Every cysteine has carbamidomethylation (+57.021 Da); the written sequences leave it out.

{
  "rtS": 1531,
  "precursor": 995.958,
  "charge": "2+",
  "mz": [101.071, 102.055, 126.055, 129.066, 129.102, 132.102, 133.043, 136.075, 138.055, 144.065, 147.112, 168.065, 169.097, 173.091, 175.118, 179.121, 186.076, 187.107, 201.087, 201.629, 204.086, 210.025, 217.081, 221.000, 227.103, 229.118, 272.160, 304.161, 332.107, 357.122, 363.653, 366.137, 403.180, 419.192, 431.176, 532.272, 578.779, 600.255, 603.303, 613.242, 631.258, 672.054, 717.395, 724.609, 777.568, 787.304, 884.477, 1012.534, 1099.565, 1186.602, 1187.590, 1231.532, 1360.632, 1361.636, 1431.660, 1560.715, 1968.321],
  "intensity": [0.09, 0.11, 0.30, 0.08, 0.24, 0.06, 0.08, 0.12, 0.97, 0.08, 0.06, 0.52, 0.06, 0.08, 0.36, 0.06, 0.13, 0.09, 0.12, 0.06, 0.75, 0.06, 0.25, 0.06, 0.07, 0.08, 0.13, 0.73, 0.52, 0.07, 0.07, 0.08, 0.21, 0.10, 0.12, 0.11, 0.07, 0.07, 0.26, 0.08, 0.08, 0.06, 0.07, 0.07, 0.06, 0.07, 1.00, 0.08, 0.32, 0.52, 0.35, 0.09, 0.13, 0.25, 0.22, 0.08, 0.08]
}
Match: [Carbamyl]-TDDVEAMSSQPALALDER [0.99]
Modified residues: carbamylation on the N-terminus
Chemical formula: C80H131N23O34S
Protein: Microtubule-associated protein 1B (MAP1B, P46821)
Position in protein: 1478-1495
Species: Homo sapiens
Neutral mass: 1989.901 Da
Fragment matches:
- immonium Q, 101.071
- immonium E, 102.055
- y1, 175.118
- y2, 304.161
- y3, 419.192
- y4, 532.272
- y5, 603.303
- b7-H2O, 787.304
- y8, 884.477
- y9, 1012.534
- y10, 1099.565
- y11, 1186.602

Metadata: The origin of the sample is Homo sapiens. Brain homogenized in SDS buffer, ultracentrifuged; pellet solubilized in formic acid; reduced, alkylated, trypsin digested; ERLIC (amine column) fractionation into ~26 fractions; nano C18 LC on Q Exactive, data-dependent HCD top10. Peptides were generated by digestion with trypsin. Dissociation method: HCD.